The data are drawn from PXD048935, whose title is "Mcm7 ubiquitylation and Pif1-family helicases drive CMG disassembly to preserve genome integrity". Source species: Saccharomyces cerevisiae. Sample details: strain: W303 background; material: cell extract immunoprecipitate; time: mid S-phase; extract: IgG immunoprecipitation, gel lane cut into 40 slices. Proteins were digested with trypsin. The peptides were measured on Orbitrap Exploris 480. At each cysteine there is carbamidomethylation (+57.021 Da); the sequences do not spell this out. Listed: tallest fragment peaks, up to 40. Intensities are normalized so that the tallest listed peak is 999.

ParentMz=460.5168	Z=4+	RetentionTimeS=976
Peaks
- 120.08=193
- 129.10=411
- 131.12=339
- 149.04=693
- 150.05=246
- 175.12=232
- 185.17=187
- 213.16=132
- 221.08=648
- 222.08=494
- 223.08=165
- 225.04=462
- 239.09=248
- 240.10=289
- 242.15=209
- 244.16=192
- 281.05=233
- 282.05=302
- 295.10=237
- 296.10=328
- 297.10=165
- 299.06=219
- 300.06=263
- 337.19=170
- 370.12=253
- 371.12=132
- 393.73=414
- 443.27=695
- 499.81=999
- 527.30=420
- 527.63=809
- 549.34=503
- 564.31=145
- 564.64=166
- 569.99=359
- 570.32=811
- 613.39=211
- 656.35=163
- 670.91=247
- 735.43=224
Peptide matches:
* LQQEDKVIVLGEGVRR (99%)
Chemical formula: C79H139N25O25 | Error: +0.4 ppm | Explained intensity: 34% | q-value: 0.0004 | Source protein: DNA replication licensing factor MCM4 (MCM4, P30665) | Location: 910-925 | Species: Saccharomyces cerevisiae
Labelled peaks: {"y1": 175.12, "y4++": 244.16, "y6++": 337.19, "y7++": 393.73, "y8++": 443.27, "y9++": 499.81, "y10++": 549.34, "y11++": 613.39, "y12++": 670.91, "y13++": 735.43, "b2": 242.15, "b9++": 527.30, "y6-NH3": 656.35}